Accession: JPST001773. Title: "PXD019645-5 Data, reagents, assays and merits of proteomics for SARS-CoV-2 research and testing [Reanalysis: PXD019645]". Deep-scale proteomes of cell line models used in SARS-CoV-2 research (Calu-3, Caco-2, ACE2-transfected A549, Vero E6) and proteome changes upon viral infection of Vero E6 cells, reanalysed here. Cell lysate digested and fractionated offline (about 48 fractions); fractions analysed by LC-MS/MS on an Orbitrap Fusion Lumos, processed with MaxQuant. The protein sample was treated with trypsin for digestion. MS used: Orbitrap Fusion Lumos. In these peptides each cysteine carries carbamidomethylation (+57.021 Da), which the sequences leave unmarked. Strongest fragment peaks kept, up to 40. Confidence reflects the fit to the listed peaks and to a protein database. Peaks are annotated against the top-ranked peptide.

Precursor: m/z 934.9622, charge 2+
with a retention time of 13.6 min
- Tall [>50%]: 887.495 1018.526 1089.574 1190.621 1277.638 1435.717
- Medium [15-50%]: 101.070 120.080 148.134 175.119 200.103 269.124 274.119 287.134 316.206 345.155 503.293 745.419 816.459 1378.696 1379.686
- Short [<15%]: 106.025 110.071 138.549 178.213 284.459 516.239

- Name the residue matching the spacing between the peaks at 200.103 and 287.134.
  Observed 87.031, residue mass 87.032, matched to serine (S).

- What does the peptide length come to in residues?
  Number of residues: 19.

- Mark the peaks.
  - 101.070: a2
- 120.080: immonium F
- 175.119: y1
- 200.103: b3
- 269.124: b4-18
- 287.134: b4
- 503.293: y4
- 745.419: y6
- 816.459: y7
- 887.495: y8
- 1018.526: y9
- 1089.574: y10
- 1190.621: y11
- 1378.696: y13
- 1435.717: y14

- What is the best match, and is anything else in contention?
  GAASFGTSTAMAALELTNR
Confidence: 99%
Alternative assignments: none in contention

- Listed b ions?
  b3 and b4.

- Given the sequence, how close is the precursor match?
  m/z (calc) = 934.9622; error = 0.0 ppm.

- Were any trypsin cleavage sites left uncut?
  Zero.

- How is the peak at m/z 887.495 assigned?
  The m/z 887.495 peak is y8, meaning the last 8 residues (AALELTNR), charge 1+.